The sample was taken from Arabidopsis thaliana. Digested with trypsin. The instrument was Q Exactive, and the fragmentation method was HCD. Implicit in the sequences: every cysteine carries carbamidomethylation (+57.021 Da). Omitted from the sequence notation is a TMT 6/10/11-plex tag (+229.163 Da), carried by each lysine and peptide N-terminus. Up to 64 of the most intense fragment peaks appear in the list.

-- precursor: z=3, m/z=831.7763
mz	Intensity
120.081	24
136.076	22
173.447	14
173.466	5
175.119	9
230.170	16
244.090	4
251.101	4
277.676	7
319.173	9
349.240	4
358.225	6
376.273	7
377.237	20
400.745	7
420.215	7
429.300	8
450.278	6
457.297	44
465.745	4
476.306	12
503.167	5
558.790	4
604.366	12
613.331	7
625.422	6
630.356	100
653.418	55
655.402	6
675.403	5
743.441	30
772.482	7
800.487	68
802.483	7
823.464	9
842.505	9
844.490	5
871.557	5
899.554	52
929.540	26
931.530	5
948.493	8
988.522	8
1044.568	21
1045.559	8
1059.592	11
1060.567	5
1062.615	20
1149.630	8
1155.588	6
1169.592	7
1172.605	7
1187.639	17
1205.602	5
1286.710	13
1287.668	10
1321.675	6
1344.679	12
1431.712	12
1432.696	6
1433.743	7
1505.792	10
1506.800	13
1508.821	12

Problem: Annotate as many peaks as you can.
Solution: [(630.356, "y(6)"), (800.487, "b(6)"), (653.418, "b(5)"), (899.554, "b(7)"), (457.297, "b(3)"), (743.441, "y(7)"), (929.540, "y(9)"), (120.081, "Imm-F"), (136.076, "Imm-Y"), (1044.568, "y(10)"), (1062.615, "b(8)"), (230.170, "tag ion"), (1344.679, "y(13)"), (1431.712, "y(14)"), (1287.668, "y(12)"), (842.505, "y(8)"), (175.119, "y(1)"), (319.173, "y(3)"), (429.300, "a(3)"), (420.215, "y(4)"), (613.331, "y(6)-NH3"), (625.422, "a(5)"), (1155.588, "y(11)-NH3"), (358.225, "b(2)"), (871.557, "a(7)"), (251.101, "internal YS")]

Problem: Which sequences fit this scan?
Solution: AGVPVFVYSGDQDSVIPLTGSR (0.99)

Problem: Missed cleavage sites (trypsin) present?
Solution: Missed sites: 0.